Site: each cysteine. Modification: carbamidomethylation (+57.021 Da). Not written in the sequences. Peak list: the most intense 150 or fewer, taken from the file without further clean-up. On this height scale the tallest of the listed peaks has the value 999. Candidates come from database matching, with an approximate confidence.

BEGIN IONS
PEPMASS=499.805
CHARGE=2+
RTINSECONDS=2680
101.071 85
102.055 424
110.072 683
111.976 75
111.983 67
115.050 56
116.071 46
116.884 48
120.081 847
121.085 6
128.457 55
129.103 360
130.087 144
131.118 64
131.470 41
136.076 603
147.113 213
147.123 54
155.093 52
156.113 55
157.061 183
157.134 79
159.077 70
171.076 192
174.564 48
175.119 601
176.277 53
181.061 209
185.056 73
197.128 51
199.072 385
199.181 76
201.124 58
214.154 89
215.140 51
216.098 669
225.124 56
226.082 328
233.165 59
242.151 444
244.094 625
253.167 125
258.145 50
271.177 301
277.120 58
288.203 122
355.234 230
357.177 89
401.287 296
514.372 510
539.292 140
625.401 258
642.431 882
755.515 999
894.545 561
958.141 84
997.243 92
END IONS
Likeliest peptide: NELQIIIR (near certain)
Molecular formula: C44H79N13O13; Bonds covered: 6 of 7; Order not fixed by the main ion series: N1-E2
Peak identities: {"175.12": "y1", "288.20": "y2", "401.29": "y3", "514.37": "y4", "642.43": "y5", "755.52": "y6", "244.09": "b2", "357.18": "b3", "271.18": "y2-NH3", "625.40": "y5-NH3", "226.08": "b2-H2O", "216.10": "a2", "214.15": "internal-LQ-CO", "242.15": "internal-LQ", "355.23": "internal-LQI", "101.07": "imm(Q)", "102.06": "imm(E)"}

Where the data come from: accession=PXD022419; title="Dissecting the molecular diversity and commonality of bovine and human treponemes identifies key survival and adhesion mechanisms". Sample conditions: organism: Treponema pedis; material: cell pellet. Proteins were proteolysed with trypsin. Recorded on Q Exactive.